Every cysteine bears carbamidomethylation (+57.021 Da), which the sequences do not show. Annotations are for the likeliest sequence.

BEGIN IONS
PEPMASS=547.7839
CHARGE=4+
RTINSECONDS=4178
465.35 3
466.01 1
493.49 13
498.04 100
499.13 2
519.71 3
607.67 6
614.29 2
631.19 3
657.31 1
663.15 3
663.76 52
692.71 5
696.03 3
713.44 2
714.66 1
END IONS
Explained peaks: y11++ (663.76)
Leading candidate: ISPAGPTHTWLVRDGTITHE, 90%
PTMs: none | Chemical formula: C97H150N28O30 | Cleavages seen: 1 of 19 | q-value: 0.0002 | Measured neutral mass: 2187.106 Da | Stretches of unproven order: I1-T9, W10-E20

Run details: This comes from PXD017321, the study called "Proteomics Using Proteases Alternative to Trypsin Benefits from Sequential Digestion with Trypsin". Sample origin: Schizosaccharomyces pombe OY26. Conditions of this sample: strain: oy26; material: whole cell lysate; extract: in-gel digest with GluC. The digesting enzyme was Glu-C. MS/MS on LTQ Orbitrap Elite, fragmentation by CID. Fragment m/z values are accurate only to about 0.5.